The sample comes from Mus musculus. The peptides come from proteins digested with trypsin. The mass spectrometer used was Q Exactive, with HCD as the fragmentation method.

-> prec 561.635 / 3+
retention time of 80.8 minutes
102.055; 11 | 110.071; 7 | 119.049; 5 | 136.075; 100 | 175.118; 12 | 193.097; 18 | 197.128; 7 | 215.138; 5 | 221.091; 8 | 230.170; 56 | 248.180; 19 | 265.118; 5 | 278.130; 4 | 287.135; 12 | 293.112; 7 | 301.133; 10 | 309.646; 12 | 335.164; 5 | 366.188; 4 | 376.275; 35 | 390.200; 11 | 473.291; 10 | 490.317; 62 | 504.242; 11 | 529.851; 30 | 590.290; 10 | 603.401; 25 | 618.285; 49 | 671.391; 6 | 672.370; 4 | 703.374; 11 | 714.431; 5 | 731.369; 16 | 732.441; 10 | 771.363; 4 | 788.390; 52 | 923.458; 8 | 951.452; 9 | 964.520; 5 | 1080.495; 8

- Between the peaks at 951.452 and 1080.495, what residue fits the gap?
  Taking the difference yields 129.043, in agreement with glutamate (E), residue mass 129.043.

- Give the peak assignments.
    376.275 y1 +K[TMT6plex]
  490.317 y2 +N
  603.401 y3 +I
  732.441 y4 +E
  390.200 b1 +[TMT6plex]-C[Carbamidomethyl]
  504.242 b2 +N
  618.285 b3 +N
  731.369 b4 +L
  788.390 b5 +G
  951.452 b6 +Y
  1080.495 b7 +E
  473.291 y2-17
  714.431 y4-18
  771.363 b5-17
  590.290 a3
  703.374 a4
  923.458 a6
  193.097 internal-GY-28
  221.091 internal-GY
  265.118 internal-YE-28
  293.112 internal-YE
  102.055 imm. E
  136.075 imm. Y
  230.170 tag ion

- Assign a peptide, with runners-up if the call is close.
  1. [TMT6plex]-C[Carbamidomethyl]NNLGYEINK[TMT6plex], 99%

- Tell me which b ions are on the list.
  b1, b2, b3, b4, b5, b6 and b7.

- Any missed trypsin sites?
  Missed sites: 0.

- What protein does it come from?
  Lipoprotein lipase (Lpl, P11152), residues 310 to 319.